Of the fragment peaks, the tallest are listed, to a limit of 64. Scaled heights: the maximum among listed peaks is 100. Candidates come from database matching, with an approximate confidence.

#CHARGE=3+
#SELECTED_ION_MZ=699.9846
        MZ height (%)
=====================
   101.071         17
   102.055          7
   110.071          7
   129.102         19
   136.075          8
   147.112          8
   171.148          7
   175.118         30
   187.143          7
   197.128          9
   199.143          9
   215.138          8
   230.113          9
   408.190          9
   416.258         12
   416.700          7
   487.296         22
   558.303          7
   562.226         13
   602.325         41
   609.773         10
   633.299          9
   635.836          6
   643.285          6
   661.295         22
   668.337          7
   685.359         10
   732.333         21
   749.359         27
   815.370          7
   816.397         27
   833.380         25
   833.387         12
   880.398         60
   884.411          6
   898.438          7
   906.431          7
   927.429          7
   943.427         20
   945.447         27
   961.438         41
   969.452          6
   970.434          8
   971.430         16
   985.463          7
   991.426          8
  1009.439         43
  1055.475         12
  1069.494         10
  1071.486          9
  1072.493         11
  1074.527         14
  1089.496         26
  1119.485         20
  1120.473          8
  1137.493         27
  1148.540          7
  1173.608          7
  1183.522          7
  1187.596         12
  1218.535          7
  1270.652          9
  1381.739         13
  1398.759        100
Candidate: EREM[Oxidation]VATQQEMM[Oxidation]DAQLR 99%
Molecular formula: C82H140N26O32S3
Precursor error: +1.5 ppm
Source protein: NADH dehydrogenase [ubiquinone] 1 beta subcomplex subunit 7 (NDUFB7, P17568)
Protein positions: 36-52
Organism: Homo sapiens
Fragment matches: [(101.071, "Imm-Q"), (102.055, "a1"), (175.118, "y1"), (230.113, "int(TQ)"), (408.190, "b7-H2O^2"), (416.258, "y3"), (487.296, "y4"), (562.226, "b4"), (602.325, "y5"), (609.773, "b10^2"), (633.299, "a5"), (643.285, "b5-H2O"), (661.295, "b5"), (668.337, "b6-CH4SO"), (685.359, "y6-CH4SO"), (732.333, "b6"), (749.359, "y6"), (815.370, "b7-H2O"), (816.397, "y7-CH4SO"), (833.380, "b7"), (880.398, "y7"), (943.427, "b8-H2O"), (945.447, "y8-CH4SO"), (961.438, "b8"), (991.426, "y8-H2O"), (1009.439, "y8"), (1071.486, "b9-H2O"), (1072.493, "b9-H2O 13C"), (1089.496, "b9"), (1119.485, "y9-H2O"), (1120.473, "y9-NH3"), (1137.493, "y9"), (1218.535, "b10")]

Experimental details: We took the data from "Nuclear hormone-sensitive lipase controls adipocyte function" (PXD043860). Sample origin: Homo sapiens. Protein cleavage by trypsin. MS used: Q Exactive. Processing: isotope clusters collapsed and converted to charge 1; other peaks left as measured.